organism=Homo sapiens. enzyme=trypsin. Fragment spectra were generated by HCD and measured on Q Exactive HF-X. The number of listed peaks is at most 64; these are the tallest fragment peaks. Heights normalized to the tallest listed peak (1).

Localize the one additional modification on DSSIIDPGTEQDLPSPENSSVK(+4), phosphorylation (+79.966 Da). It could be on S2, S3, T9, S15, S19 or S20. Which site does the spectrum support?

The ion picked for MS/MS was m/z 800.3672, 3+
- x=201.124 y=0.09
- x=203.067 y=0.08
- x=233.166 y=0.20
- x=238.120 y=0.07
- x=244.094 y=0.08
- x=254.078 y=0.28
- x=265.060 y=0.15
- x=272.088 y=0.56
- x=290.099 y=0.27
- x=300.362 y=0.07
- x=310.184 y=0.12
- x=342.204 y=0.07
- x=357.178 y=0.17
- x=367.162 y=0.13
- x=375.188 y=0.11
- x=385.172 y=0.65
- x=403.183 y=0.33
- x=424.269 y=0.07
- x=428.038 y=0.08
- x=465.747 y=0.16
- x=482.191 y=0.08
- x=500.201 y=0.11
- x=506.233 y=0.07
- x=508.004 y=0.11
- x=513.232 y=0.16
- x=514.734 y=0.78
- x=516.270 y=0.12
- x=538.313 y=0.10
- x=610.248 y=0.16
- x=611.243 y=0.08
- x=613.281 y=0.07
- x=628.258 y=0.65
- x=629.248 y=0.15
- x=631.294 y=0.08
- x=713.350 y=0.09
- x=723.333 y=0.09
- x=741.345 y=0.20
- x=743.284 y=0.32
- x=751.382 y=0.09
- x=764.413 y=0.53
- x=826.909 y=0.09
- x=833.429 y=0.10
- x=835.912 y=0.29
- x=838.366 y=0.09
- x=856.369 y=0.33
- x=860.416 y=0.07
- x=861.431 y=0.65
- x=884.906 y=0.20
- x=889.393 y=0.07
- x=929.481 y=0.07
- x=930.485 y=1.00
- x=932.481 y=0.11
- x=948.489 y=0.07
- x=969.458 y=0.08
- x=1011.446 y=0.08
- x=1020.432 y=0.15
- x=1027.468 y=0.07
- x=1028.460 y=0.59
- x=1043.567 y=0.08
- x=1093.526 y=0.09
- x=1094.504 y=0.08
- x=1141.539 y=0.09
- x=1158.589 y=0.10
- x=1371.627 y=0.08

The observation of y4 at 424.269, y5 at 538.313 and y7 at 764.413 is consistent with S15 and inconsistent with S19. The ions y4 at 424.269, y5 at 538.313 and y7 at 764.413 fit S15 and not S20. Looking at y9++ at 514.734, y9 at 1028.460 and y10 at 1141.539, the match is with S15, not with T9. Site = S15; peptide = DSSIIDPGTEQDLPS(ph)PENSSVK(+4).

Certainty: confident, 99%
Fragment assignments: y4 at 424.269; y5 at 538.313; y7 at 764.413; y9 at 1028.460; y9++ at 514.734; y10 at 1141.539; y16++ at 884.906; b2 at 203.067; b3 at 290.099; b4 at 403.183; b5 at 516.270; b6 at 631.294; b13 at 1371.627; y8-H3PO4 at 833.429; y9-H3PO4 at 930.485; y9-NH3 at 1011.446; y9-H3PO4++ at 465.747; y10-H3PO4 at 1043.567; y11-H3PO4 at 1158.589; y16-H3PO4++ at 835.912; b3-H2O at 272.088; b4-H2O at 385.172; b6-H2O at 613.281; a4 at 375.188; SI internal at 201.124; QD internal at 244.094; PS(ph) internal at 265.060; IID internal at 342.204; QDL internal at 357.178; PGTEQ internal at 513.232; PGTEQD internal at 628.258